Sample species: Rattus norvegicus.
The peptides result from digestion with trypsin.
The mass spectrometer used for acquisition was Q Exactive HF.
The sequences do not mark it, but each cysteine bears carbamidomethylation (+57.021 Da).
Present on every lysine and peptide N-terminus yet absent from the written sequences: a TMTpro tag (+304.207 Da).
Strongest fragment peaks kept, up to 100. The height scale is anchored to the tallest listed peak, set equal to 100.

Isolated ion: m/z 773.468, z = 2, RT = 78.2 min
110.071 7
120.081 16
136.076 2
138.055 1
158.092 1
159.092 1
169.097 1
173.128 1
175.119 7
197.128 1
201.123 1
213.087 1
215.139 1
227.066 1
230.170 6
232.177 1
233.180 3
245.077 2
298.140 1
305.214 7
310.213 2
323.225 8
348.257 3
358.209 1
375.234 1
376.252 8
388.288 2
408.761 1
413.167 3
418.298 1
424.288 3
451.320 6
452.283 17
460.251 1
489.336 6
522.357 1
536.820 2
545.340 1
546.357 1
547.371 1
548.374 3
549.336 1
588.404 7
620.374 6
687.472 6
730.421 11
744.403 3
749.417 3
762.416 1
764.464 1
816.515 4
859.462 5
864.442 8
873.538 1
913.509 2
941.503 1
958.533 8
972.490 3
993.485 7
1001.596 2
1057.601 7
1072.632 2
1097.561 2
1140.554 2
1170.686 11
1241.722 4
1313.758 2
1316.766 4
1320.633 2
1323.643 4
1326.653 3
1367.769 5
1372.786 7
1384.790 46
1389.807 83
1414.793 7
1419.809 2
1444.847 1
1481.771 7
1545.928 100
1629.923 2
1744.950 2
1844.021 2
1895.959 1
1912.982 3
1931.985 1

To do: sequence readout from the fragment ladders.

The precursor at m/z 773.468, charge 2+, has a neutral mass of 1544.921 Da.

y-ion ladder, read starting at the C-terminus, from H2O plus a proton (19.018):
y1 175.119: +156.101 = R
y3 375.234: +200.115 = perhaps L/I + S, or T + V (order unknown)
y5 545.340: +170.106 = perhaps A + V, or G + L/I (order unknown)
y7 730.421: +185.081 = perhaps A + N, or G + Q (order unknown)
y8 859.462: +129.041 = E
y9 958.533: +99.071 = V
y10 1057.601: +99.068 = V
y11 1170.686: +113.085 = L/I
Mass difference, last y ion to MH+: 375.24 = A with the terminal +304.21

b ladder as read from the N-terminus, with a proton (1.007) as the base:
b1 376.252: +375.245 = A with the terminal +304.21
b2 489.336: +113.084 = L/I
b3 588.404: +99.068 = V
b4 687.472: +99.068 = V
b5 816.515: +129.043 = E
b6 873.538: +57.023 = G
b7 1001.596: +128.058 = Q
b8 1072.632: +71.036 = A

The complement of y 375.234 lies 99.07 from b 1072.632: V

Result: ALVVEGQAV<200.115>R, incomplete where a mass is shown. L = Leu or Ile.

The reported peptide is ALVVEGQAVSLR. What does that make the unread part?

SL weighs 200.116, for the gap of 200.115.
Whole peptide: calculated 1544.921 Da, measured 1544.921.

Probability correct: 0.99
Annotated peaks:
m/z 158.09: y1-NH3
m/z 175.12: y1
m/z 305.21: tag ion
m/z 348.26: a1
m/z 358.21: y3-NH3
m/z 375.23: y3
m/z 376.25: b1
m/z 489.34: b2
m/z 545.34: y5
m/z 588.40: b3
m/z 687.47: b4
m/z 730.42: y7
m/z 764.46: parent-H2O++
m/z 816.52: b5
m/z 859.46: y8
m/z 873.54: b6
m/z 941.50: y9-NH3
m/z 958.53: y9
m/z 1001.60: b7
m/z 1057.60: y10
m/z 1072.63: b8
m/z 1170.69: y11
m/z 1545.93: parent